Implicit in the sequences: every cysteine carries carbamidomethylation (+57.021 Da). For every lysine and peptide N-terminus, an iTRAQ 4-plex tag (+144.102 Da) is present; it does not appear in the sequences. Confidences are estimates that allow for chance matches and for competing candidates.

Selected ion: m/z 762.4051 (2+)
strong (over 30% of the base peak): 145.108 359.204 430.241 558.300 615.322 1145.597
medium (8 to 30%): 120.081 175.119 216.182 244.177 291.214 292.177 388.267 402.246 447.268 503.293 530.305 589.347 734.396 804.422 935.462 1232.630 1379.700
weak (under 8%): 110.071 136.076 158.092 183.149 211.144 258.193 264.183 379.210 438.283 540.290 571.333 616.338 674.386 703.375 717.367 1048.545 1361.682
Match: FSPLMTAEGLGTR (99%)
Molecular formula: C64[13C]3H110N17[15N]O20S
Calculated mass: 1522.7935 Da
Share of listed intensity explained: 33%
Precursor neutral mass: 1522.796 Da
Order taken from the database: A7-E8, G9-T12
Fragment assignments: 120.081 Imm-F, 145.108 intact tag, 158.092 y(1)-NH3, 175.119 y(1), 264.183 a(1), 292.177 b(1), 379.210 b(2), 503.293 y(5), 571.333 b(4)-H2O, 589.347 b(4), 703.375 y(7), 804.422 y(8), 935.462 y(9), 1048.545 y(10), 1145.597 y(11), 1232.630 y(12)

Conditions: Sample: Mus musculus. Experimental condition: material: sperm; itraq mix: Cmtm4 knockout and wild type. Proteolysis was carried out with trypsin. The measurements were made on Q Exactive.